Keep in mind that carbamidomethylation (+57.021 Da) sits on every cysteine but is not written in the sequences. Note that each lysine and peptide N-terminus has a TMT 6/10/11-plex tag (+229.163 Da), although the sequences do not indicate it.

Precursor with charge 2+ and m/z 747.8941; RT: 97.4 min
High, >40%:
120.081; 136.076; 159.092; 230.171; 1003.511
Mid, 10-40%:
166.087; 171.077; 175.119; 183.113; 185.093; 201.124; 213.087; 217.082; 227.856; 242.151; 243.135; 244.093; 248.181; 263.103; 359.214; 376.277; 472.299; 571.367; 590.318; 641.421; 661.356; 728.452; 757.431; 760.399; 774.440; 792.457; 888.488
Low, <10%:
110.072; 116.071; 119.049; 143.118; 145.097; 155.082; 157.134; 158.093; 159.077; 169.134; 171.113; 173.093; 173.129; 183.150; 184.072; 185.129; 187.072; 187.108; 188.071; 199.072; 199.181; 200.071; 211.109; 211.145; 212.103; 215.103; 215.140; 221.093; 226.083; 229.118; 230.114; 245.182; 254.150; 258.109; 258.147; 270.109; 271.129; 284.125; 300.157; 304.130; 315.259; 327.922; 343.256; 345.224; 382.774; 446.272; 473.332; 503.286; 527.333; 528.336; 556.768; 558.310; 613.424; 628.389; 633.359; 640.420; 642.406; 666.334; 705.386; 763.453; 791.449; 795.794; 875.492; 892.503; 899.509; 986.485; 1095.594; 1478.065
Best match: CLSAINDIVNF (98%)
PTMs: only the fixed ones
Theoretical neutral mass: 1493.7751 Da
Share of listed intensity explained: 26%
Marked peaks:
- 120.08: immonium F
- 166.09: y_1
- 230.17: tag ion
- 263.10: y_2-17
- 503.29: b_2
- 590.32: b_3
- 633.36: a_4
- 661.36: b_4
- 774.44: b_5
- 888.49: b_6
- 986.49: b_7-17
- 1003.51: b_7

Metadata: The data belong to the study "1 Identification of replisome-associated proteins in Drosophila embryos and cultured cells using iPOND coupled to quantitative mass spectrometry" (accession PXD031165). Sample species: Drosophila melanogaster. Experimental condition: extract: iPOND streptavidin pull-down of EdU-labelled nascent chromatin; multiplexed conditions: EdU pulse and thymidine chase replicates. For digestion, trypsin was used. Method used for fragmentation: HCD.